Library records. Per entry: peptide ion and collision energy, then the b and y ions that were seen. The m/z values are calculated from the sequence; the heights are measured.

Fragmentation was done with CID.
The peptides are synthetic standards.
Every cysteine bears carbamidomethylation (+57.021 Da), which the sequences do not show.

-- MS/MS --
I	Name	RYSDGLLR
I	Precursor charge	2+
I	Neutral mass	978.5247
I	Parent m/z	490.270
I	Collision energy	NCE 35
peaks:
[175.119,13][y1]  [261.619,1][b4++]
[288.203,2][y2]  [320.172,1][b2]
[407.204,9][b3]  [458.309,100][y4]
[522.231,81][b4]  [573.336,1][y5]
[579.252,2][b5]  [660.367,6][y6]
[692.336,16][b6]  [805.420,22][b7]
[823.431,12][y7]

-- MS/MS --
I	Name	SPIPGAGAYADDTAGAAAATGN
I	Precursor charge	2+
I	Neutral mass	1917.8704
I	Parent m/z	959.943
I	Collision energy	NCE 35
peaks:
[291.130,4][y3]  [298.176,9][b3]
[362.167,9][y4]  [433.204,14][y5]
[504.241,17][y6]  [523.287,6][b6]
[575.278,2][y7]  [580.309,2][b7]
[632.300,14][y8]  [651.346,11][b8]
[703.337,8][y9]  [804.385,6][y10]
[814.409,73][b9]  [885.446,100][b10]
[919.412,10][y11]  [1000.473,9][b11]
[1034.438,10][y12]  [1105.476,16][y13]
[1115.500,9][b12]  [1216.548,10][b13]
[1268.539,9][y14]  [1287.585,32][b14]
[1339.576,1][y15]  [1344.607,7][b15]
[1396.598,6][y16]  [1415.644,44][b16]
[1486.681,46][b17]  [1557.718,33][b18]
[1621.709,32][y19]  [1628.755,19][b19]

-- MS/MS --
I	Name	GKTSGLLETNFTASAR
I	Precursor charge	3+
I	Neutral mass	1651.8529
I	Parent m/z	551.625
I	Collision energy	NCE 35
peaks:
[175.119,2][y1]  [186.124,5][b2]
[216.116,3][b5++]  [246.156,5][y2]
[253.140,5][y5++]  [287.171,3][b3]
[326.674,11][y6++]  [329.200,2][b7++]
[333.188,24][y3]  [374.203,8][b4]
[383.696,5][y7++]  [393.721,6][b8++]
[404.225,70][y4]  [431.225,2][b5]
[434.220,15][y8++]  [444.245,8][b9++]
[498.741,11][y9++]  [501.267,12][b10++]
[505.273,100][y5]  [544.309,21][b6]
[574.801,33][b11++]  [611.825,6][y11++]
[625.325,24][b12++]  [640.336,5][y12++]
[652.341,59][y6]  [657.393,20][b7]
[660.843,15][b13++]  [683.852,3][y13++]
[704.359,6][b14++]  [734.376,11][y14++]
[739.878,3][b15++]  [766.384,14][y7]
[786.436,18][b8]  [867.432,9][y8]
[887.483,6][b9]  [996.474,2][y9]
[1001.526,8][b10]  [1148.595,2][b11]

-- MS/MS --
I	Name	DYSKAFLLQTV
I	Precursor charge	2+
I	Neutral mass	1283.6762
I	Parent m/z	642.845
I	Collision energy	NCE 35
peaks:
[219.134,16][y2]  [279.098,6][b2]
[347.193,36][y3]  [366.130,4][b3]
[460.277,24][y4]  [469.753,2][b8++]
[494.225,11][b4]  [503.800,2][y9++]
[533.782,9][b9++]  [565.262,9][b5]
[573.361,29][y5]  [584.306,83][b10++]
[585.332,33][y10++]  [712.330,43][b6]
[720.429,10][y6]  [791.466,9][y7]
[825.414,63][b7]  [919.561,4][y8]
[938.498,100][b8]  [1006.593,17][y9]
[1066.557,42][b9]  [1167.604,3][b10]
[1169.656,2][y10]

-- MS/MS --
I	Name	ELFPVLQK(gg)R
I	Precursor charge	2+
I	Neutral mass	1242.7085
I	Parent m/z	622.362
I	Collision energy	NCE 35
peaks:
[243.134,13][b2]  [390.202,10][b3]
[417.257,8][y2]  [427.764,100][y6++]
[487.255,1][b4]  [501.298,87][y7++]
[535.306,1][b8++]  [545.315,20][y3]
[557.840,5][y8++]  [586.324,7][b5]
[658.399,23][y4]  [699.408,6][b6]
[757.468,6][y5]  [827.466,2][b7]
[854.521,91][y6]  [1001.589,6][y7]
[1069.604,2][b8]

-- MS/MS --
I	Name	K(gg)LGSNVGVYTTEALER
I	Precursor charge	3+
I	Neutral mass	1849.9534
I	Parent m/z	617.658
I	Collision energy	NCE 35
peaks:
[175.119,2][y1]  [207.129,8][b3++]
[244.645,2][y4++]  [304.162,30][y2]
[356.229,11][b2]  [357.201,3][b6++]
[359.690,5][y6++]  [385.711,9][b7++]
[410.214,7][y7++]  [413.251,4][b3]
[417.246,34][y3]  [435.246,43][b8++]
[488.283,50][y4]  [491.746,44][y8++]
[500.283,9][b4]  [516.777,40][b9++]
[541.280,5][y9++]  [567.301,57][b10++]
[569.791,6][y10++]  [682.346,28][b12++]
[713.394,17][b6]  [718.373,100][y6]
[719.862,2][y13++]  [748.373,4][y14++]
[770.416,28][b7]  [774.407,55][b14++]
[804.915,4][y15++]  [819.421,41][y7]
[838.928,36][b15++]  [869.484,42][b8]
[982.484,40][y8]  [1032.547,8][b9]
[1081.552,2][y9]  [1133.595,3][b10]
[1138.574,2][y10]

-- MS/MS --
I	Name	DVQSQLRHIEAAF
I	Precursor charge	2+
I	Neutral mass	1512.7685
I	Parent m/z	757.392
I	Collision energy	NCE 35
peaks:
[343.161,1][b3]  [437.203,1][y4]
[482.752,9][b8++]  [539.294,9][b9++]
[603.815,50][b10++]  [639.333,86][b11++]
[650.344,2][y11++]  [671.336,1][b6]
[674.852,100][b12++]  [687.346,3][y6]
[699.878,7][y12++]  [827.437,8][b7]
[843.447,6][y7]  [956.531,5][y8]
[964.496,10][b8]  [1077.580,12][b9]
[1084.590,1][y9]  [1171.622,4][y10]
[1206.623,1][b10]

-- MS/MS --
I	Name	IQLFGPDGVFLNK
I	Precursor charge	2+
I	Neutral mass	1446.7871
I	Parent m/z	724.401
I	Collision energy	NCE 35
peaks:
[242.150,31][b2]  [261.156,8][y2]
[355.234,34][b3]  [374.240,9][y3]
[502.302,17][b4]  [521.308,26][y4]
[559.324,13][b5]  [603.830,17][y11++]
[620.377,2][y5]  [667.859,11][y12++]
[677.398,12][y6]  [771.404,7][b7]
[828.425,1][b8]  [889.478,42][y8]
[927.493,17][b9]  [946.499,100][y9]
[1074.562,8][b10]  [1093.568,73][y10]
[1187.646,12][b11]  [1206.652,81][y11]
[1301.689,6][b12]

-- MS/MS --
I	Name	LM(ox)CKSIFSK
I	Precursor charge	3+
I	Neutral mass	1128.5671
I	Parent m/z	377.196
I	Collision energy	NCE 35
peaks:
[147.113,4][y1]  [191.110,2][y3++]
[234.145,7][y2]  [247.652,2][y4++]
[261.127,6][b2]  [275.130,7][b4++]
[291.168,2][y5++]  [318.646,4][b5++]
[355.216,2][y6++]  [381.213,10][y3]
[421.157,3][b3]  [435.231,44][y7++]
[448.722,2][b7++]  [492.238,2][b8++]
[494.297,8][y4]  [508.749,100][y8++]
[549.252,11][b4]  [581.329,7][y5]
[636.284,4][b5]  [749.368,1][b6]